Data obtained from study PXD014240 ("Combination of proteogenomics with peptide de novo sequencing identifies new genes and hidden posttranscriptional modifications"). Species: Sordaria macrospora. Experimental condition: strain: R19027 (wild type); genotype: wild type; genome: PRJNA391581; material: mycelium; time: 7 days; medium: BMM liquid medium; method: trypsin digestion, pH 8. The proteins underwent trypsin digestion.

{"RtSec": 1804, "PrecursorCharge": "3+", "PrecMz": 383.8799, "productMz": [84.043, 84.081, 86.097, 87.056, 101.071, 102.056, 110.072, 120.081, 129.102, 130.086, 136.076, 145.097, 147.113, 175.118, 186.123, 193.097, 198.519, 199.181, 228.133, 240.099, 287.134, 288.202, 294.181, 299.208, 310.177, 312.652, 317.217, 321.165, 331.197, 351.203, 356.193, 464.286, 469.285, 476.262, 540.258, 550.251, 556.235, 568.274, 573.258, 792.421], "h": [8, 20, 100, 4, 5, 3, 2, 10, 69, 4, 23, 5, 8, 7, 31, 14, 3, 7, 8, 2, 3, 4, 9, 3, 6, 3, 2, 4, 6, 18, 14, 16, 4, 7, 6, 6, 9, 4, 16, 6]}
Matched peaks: 175.118: y1+ | 792.421: y6+ | 145.097: a2+ | 84.043: immonium E-H2O | 84.081: immonium K-NH3 | 86.097: immonium L/I | 102.056: immonium E | 120.081: immonium F
Match: TAGKFELLDR (0.55); or VQQILQEYK as its M+1 isotope (0.15)
Precursor neutral mass: 1148.618 Da